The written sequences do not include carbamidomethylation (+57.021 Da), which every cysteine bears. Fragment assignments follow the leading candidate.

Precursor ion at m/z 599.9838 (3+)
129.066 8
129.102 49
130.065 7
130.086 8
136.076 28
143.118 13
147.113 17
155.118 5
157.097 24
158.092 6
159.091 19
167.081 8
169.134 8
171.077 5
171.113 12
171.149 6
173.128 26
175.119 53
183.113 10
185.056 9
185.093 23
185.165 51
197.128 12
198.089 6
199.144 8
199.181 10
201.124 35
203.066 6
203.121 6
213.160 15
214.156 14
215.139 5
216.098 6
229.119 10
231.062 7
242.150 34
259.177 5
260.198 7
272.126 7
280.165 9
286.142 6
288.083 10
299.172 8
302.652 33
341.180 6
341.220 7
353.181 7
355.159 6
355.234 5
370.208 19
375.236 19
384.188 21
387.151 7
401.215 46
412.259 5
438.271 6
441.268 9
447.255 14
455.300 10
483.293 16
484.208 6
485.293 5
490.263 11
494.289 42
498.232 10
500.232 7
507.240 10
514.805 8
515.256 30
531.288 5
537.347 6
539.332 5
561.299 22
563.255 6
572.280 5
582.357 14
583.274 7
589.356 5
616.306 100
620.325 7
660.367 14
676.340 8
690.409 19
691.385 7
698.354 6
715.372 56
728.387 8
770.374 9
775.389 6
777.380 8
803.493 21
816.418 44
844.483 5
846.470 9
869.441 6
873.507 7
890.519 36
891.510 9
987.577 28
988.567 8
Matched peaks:
- 175.119: y1 +R
- 401.215: y3 +PE
- 515.256: y4 +N
- 616.306: y5 +T
- 715.372: y6 +V
- 816.418: y7 +T
- 129.066: b2 +AG
- 242.150: b3 +I
- 370.208: b4 +Q
- 483.293: b5 +I
- 582.357: b6 +V
- 869.441: b9 +GDD
- 158.092: y1-17
- 384.188: y3-17
- 498.232: y4-17
- 698.354: y6-17
- 353.181: b4-17
- 214.156: a3
- 455.300: a5
- 272.126: internal VGD
- 288.083: internal GDD
- 299.172: internal GIQ
- 341.220: internal QIV
- 355.234: internal IQI
- 387.151: internal VGDD
- 412.259: internal GIQI
Best match: AGIQIVGDDLTVTNPER [0.99]
Elemental formula: C76H128N22O28
Backbone bonds with an ion: 12 of 16
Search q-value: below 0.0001
Precursor neutral mass: 1796.930 Da
Order not shown by the fragments: A1-G2, G7-D9, P15-E16
Another precursor seems to contribute: VLPSITTEVLK, 2+, precursor 600.37. Ions: y1 147.113, b2 213.160, y2 260.198, y5 589.356, y7 803.493, y8 890.519, y9 987.577

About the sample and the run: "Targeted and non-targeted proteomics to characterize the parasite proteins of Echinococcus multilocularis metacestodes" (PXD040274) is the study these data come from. The material is from Echinococcus multilocularis. Experimental condition: material: metacestode vesicle tissue; method: nanoLC C18, Q Exactive, data-dependent label-free. Digestion of the proteins employed trypsin. The technique used to fragment the peptides was HCD.